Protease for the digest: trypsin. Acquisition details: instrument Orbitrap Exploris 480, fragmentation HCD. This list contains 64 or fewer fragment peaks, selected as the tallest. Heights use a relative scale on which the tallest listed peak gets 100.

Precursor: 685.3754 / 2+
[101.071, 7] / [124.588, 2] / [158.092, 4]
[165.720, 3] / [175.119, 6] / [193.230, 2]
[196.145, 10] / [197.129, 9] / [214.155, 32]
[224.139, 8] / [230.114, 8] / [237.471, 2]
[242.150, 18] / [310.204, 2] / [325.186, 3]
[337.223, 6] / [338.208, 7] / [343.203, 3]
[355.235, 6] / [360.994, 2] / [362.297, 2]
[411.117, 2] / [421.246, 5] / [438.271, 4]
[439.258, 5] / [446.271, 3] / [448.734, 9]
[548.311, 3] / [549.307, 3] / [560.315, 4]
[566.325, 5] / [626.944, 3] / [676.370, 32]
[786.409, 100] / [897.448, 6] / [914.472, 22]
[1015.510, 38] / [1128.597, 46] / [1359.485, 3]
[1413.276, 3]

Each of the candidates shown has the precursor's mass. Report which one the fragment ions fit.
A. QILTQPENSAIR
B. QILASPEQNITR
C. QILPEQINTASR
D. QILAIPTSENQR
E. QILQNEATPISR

A, that is, QILTQPENSAIR.

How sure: confident
Interpreted peaks: 101.071 -> a1, 158.092 -> y1-NH3, 175.119 -> y1, 214.155 -> a2, 224.139 -> b2-H2O, 230.114 -> internal-TQ, 242.150 -> b2, 337.223 -> b3-H2O, 338.208 -> b3-NH3, 355.235 -> b3, 438.271 -> b4-H2O, 439.258 -> b4-NH3, 446.271 -> y4, 448.734 -> y8-H2O^2+, 560.315 -> y5, 566.325 -> b5-H2O, 676.370 -> parent-H2O^2+, 786.409 -> y7, 897.448 -> y8-NH3, 914.472 -> y8, 1015.510 -> y9, 1128.597 -> y10